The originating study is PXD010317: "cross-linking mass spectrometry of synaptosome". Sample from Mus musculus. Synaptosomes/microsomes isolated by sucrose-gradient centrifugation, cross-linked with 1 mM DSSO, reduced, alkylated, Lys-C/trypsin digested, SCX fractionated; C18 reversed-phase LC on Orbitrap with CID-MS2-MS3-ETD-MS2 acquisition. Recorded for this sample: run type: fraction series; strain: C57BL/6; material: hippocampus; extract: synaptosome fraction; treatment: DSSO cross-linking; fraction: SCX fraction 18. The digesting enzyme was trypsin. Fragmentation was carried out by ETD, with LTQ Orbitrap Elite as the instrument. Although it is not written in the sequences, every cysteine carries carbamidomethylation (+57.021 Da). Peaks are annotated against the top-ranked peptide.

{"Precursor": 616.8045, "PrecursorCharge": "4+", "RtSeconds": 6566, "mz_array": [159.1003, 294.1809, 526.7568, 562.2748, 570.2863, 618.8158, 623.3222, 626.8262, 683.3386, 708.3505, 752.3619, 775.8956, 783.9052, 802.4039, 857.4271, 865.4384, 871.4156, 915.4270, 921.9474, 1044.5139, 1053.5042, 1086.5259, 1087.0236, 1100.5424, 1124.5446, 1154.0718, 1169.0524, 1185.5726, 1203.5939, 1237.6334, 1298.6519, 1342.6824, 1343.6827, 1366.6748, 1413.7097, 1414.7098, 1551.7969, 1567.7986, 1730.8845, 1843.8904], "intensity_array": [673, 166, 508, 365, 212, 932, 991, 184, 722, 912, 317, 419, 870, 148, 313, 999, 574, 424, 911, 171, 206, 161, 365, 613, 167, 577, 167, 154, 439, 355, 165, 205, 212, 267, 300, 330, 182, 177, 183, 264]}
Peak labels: 159.10 z1, 294.18 c2, 526.76 z8(2+), 562.27 z9(2+), 618.82 z10(2+), 623.32 c5, 683.34 z11(2+), 752.36 c6, 775.90 z13(2+), 802.40 z6, 857.43 z14(2+), 915.43 c7, 921.95 z15(2+), 1086.53 z18(2+), 1087.02 z18(2+) isotope, 1100.54 c9, 1124.54 z9+H, 1237.63 z10+H, 1342.68 c11, 1343.68 c11 isotope, 1366.67 z11+H, 1413.71 c12, 1414.71 c12 isotope, 1551.80 z13+H, 1843.89 z15+H
Proposed peptide: IYTPMEYKGELASYDMQLRR [almost certain]
Chemical formula: C109H170N28O33S2; Calculated mass: 2463.1927 Da; Precursor error: -1.5 ppm; Explained intensity: 63%; Bond coverage: 10 of 19; Protein's organism: Mus musculus; Order not shown by the fragments: I1-Y2, T3-M5, K8-G9, S13-Y14, D15-R19